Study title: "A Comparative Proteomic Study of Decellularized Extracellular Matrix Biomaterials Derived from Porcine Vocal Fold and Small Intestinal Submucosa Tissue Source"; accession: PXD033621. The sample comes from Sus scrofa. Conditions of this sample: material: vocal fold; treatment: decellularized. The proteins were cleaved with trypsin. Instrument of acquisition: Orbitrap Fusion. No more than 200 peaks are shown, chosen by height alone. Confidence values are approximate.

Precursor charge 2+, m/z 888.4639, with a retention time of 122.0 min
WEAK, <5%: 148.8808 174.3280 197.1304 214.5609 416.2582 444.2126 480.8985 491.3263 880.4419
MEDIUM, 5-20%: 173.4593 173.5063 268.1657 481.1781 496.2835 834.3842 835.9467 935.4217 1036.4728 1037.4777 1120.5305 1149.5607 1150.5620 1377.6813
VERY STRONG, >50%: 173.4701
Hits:
1. LTAIDILTTC[Carboxymethyl]AADIQR (0.90)
Theoretical neutral mass: 1774.9135 Da | Intensity explained: 34% | Bond coverage: 6 of 15 | Neutral mass: 1774.913 Da
Peak annotations:
197.1304 → b2-H2O
268.1657 → b3-H2O
416.2582 → y3
496.2835 → b5-H2O
834.3842 → y7
935.4217 → y8
1036.4728 → y9
1037.4777 → y9 13C
1149.5607 → y10
1150.5620 → y10 13C
1377.6813 → y12